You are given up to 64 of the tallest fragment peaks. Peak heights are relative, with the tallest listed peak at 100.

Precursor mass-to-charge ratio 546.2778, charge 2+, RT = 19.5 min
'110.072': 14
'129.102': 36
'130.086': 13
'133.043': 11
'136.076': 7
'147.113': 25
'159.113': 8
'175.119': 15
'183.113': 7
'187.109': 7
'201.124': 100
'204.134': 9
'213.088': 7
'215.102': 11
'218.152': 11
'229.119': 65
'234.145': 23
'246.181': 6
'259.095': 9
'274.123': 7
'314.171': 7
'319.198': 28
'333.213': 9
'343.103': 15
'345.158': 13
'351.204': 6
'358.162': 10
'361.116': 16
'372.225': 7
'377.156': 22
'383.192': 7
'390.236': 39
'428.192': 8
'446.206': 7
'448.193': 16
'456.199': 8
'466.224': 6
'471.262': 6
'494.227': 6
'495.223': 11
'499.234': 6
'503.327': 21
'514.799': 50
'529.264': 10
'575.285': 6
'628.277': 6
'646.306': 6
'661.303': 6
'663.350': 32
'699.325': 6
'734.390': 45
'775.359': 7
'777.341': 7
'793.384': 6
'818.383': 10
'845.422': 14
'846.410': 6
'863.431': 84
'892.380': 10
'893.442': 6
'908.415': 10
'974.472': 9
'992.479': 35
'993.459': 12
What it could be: {"VEEAC(+57.02)IATAK": 0.99}
Calculated mass: 1090.5329 Da; Mass error: +7.5 ppm; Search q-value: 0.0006; Order taken from the database: none
Fragment annotation:
147.113: y(1)
218.152: y(2)
319.198: y(3)
390.236: y(4)
503.327: y(5)
663.350: y(6)
734.390: y(7)
863.431: y(8)
992.479: y(9)
229.119: b(2)
358.162: b(3)
129.102: y(1)-H2O
130.086: y(1)-NH3
372.225: y(4)-H2O
845.422: y(8)-H2O
846.410: y(8)-NH3
974.472: y(9)-H2O
201.124: a(2)
259.095: internal EE
274.123: internal C(+57.02)I
345.158: internal AC(+57.02)I
361.116: internal EAC(+57.02)
446.206: internal C(+57.02)IAT
133.043: Imm-C(cam)

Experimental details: The sample: organism: Paraescarpia echinospica with endosymbiont; material: trophosome; setting: deep-sea cold seep. Enzyme used for proteolysis: trypsin. The instrument in this experiment was LTQ Orbitrap.